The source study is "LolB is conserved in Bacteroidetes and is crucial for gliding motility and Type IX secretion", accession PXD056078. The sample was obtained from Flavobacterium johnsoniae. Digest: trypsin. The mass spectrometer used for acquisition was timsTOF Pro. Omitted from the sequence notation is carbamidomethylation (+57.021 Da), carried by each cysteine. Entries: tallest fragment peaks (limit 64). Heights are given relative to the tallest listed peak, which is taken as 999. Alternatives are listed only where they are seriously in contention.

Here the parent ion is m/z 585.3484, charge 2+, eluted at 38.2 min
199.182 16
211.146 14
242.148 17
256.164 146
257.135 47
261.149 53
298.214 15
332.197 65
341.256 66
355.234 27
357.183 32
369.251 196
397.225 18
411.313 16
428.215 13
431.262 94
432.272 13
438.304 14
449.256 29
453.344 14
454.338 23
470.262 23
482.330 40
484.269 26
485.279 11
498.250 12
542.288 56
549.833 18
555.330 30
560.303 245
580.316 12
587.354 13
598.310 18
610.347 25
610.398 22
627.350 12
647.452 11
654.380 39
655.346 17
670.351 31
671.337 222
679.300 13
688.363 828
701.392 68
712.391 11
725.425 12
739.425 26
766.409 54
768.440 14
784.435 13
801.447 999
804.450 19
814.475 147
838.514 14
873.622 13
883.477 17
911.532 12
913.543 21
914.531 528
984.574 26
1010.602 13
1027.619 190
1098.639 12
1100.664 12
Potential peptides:
- AALLIQEVAGGK, 99%
Mods: none
Elemental formula: C52H92N14O16
Error: +0.6 ppm
Intensity explained: 81%
Bonds covered: 8 of 11
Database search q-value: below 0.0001
Protein: Phenylalanine--tRNA ligase beta subunit (pheT, A0A1M5SIL1)
Organism: Flavobacterium johnsoniae
Observed mass: 1168.682 Da
Order not fixed by the main ion series: A9-K12
Ion assignments: 242.148 -> int(IQ) | 256.164 -> b3 | 298.214 -> int(ALL) | 332.197 -> y4 | 341.256 -> a4 | 355.234 -> int(LIQ) | 369.251 -> b4 | 428.215 -> int(QEVA) | 431.262 -> y5 | 449.256 -> y9-NH3²⁺ | 454.338 -> a5 | 470.262 -> int(IQEV) | 482.330 -> b5 | 542.288 -> y6-H2O | 549.833 -> y11²⁺ | 560.303 -> y6 | 610.398 -> b6 | 670.351 -> y7-H2O | 671.337 -> y7-NH3 | 688.363 -> y7 | 739.425 -> b7 | 784.435 -> y8-NH3 | 801.447 -> y8 | 838.514 -> b8 | 914.531 -> y9 | 1010.602 -> y10-NH3 | 1027.619 -> y10 | 1098.639 -> y11
Further peaks fit a co-eluting peptide: ANAVLNALVER/2 at m/z 585.33, with 587.354 -> y5 | 701.392 -> y6 | 814.475 -> y7 | 913.543 -> y8